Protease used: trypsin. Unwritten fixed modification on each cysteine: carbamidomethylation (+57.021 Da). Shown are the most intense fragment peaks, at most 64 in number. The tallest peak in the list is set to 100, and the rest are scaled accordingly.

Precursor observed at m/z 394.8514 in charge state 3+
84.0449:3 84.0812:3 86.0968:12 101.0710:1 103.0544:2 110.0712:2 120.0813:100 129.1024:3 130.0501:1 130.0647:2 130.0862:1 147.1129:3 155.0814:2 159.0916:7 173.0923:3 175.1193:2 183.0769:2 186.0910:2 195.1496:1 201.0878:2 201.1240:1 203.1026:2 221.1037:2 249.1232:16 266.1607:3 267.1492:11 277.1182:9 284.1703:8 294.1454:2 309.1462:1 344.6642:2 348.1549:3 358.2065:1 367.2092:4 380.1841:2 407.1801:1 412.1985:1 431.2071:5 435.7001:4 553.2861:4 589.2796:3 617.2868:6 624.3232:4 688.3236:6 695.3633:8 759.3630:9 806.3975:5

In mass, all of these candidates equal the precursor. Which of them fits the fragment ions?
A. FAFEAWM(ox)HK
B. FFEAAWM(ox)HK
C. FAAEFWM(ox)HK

Answer: B

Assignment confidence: 98%
Fragment matches: 120.0813 = immonium F, 249.1232 = int(FE-CO), 267.1492 = a2+, 759.3630 = y6+, 277.1182 = int(FE), 695.3633 = y6-CH4SO+, 284.1703 = y2+, 159.0916 = immonium W, 688.3236 = y5+, 617.2868 = y4+, 431.2071 = y3+, 553.2861 = y4-CH4SO+, 624.3232 = y5-CH4SO+, 367.2092 = y3-CH4SO+, 435.7001 = y7-H2O++, 266.1607 = y2-H2O+, 147.1129 = y1+, 348.1549 = int(FEA), 84.0812 = immonium K-NH3, 173.0923 = int(EA-CO), 84.0449 = immonium E-H2O, 129.1024 = y1-H2O+, 110.0712 = immonium H, 344.6642 = y5++, 380.1841 = y6++, 201.0878 = int(EA), 183.0769 = int(EA-H2O), 309.1462 = y4++, 130.0862 = y1-NH3+